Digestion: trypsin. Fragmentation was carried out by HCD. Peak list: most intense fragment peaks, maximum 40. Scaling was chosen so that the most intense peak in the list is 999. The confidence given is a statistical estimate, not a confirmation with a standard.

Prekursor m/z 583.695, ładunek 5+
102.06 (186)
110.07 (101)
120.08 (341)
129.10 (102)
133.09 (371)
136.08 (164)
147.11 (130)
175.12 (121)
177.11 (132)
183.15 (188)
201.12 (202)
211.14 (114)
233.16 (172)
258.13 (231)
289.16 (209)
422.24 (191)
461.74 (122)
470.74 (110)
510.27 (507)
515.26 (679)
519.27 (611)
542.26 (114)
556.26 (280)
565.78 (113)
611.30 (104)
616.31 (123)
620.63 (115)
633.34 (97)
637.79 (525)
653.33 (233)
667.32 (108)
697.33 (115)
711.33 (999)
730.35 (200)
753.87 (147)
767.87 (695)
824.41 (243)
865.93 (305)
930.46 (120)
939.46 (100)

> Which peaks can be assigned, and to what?
175.12 (y1) | 289.16 (y2) | 515.26 (y4) | 258.13 (y4^2) | 616.31 (y5) | 730.35 (y6) | 470.74 (y8^2) | 519.27 (y9^2) | 633.34 (b5) | 556.26 (b9^2) | 637.79 (b10^2) | 711.33 (b11^2) | 767.87 (b12^2) | 824.41 (b13^2) | 939.46 (b15^2) | 461.74 (y8-H2O^2) | 510.27 (y9-H2O^2) | 865.93 (b14-H2O^2) | 930.46 (b15-H2O^2) | 183.15 (internal PL-CO) | 211.14 (internal PL) | 422.24 (internal PPLN) | 102.06 (immonium E) | 110.07 (immonium H) | 120.08 (immonium F) | 136.08 (immonium Y)

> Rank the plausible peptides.
  YLRAEPEDHYFLLTEPPLNTPENR, 99%